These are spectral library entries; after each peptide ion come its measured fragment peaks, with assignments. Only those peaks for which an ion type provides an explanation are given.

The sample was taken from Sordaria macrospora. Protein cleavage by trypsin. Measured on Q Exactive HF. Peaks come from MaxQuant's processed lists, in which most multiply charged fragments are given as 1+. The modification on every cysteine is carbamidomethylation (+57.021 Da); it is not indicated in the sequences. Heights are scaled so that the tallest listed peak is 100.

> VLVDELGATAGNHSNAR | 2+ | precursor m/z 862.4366
213.160(100.0%) <b2>
1055.500(90.4%) <y11>
185.165(70.1%) <a2>
457.229(27.8%) <LVDE internal>
344.146(27.3%) <VDE internal>
1168.579(26.1%) <y12>
826.385(24.5%) <y8>
755.359(13.3%) <y7>
358.159(13.0%) <DEL internal>
927.446(12.5%) <y9>
215.103(11.2%) <VD internal>
175.119(11.1%) <y1>
447.232(9.6%) <y4>
245.076(8.7%) <DE internal>
Assignment confidence: 99%

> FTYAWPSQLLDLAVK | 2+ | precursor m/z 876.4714
1083.643(100.0%) <y10>
136.076(79.2%) <immonium Y>
159.092(52.2%) <immonium W>
394.177(51.3%) <b3-H2O>
483.223(22.5%) <b4>
249.124(21.5%) <b2>
231.114(20.4%) <b2-H2O>
412.188(20.0%) <b3>
336.157(17.9%) <TYA internal>
221.130(15.8%) <a2>
654.346(15.1%) <PSQLLD internal>
430.304(13.7%) <y4>
258.124(11.6%) <AW internal>
235.108(11.4%) <YA internal>
455.228(11.2%) <a4>
313.152(10.9%) <PSQ internal>
426.234(9.9%) <PSQL internal>
147.113(9.6%) <y1>
265.120(9.4%) <TY internal>
1269.722(9.3%) <y11>
545.331(9.1%) <y5>
130.087(8.0%) <y1-NH3>
539.319(7.9%) <PSQLL internal>
129.103(7.7%) <y1-H2O>
669.304(7.5%) <b5>
207.114(7.1%) <YA-CO internal>
465.213(6.0%) <b4-H2O>
317.218(5.6%) <y3>
771.496(5.5%) <y7>
246.182(5.2%) <y2>
641.307(5.2%) <a5>
658.410(5.2%) <y6>
295.140(5.0%) <PSQ-H2O internal>
986.585(5.0%) <y9>
237.124(4.9%) <TY-CO internal>
421.189(4.8%) <YAW internal>
651.287(3.9%) <b5-H2O>
Assignment confidence: 99%

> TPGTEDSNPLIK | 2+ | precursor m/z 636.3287
171.114(100.0%) <a2>
147.113(94.7%) <y1>
129.103(79.3%) <y1-H2O>
130.086(54.2%) <y1-NH3>
199.108(51.1%) <b2>
260.197(44.9%) <y2>
1073.544(35.1%) <y10>
256.130(33.1%) <b3>
238.119(32.2%) <b3-H2O>
470.335(30.0%) <y4>
802.326(24.3%) <b8>
915.475(16.0%) <y8>
102.056(13.5%) <immonium E>
786.429(13.0%) <y7>
339.165(10.5%) <b4-H2O>
357.178(9.8%) <b4>
1016.510(9.7%) <y9>
Assignment confidence: 99%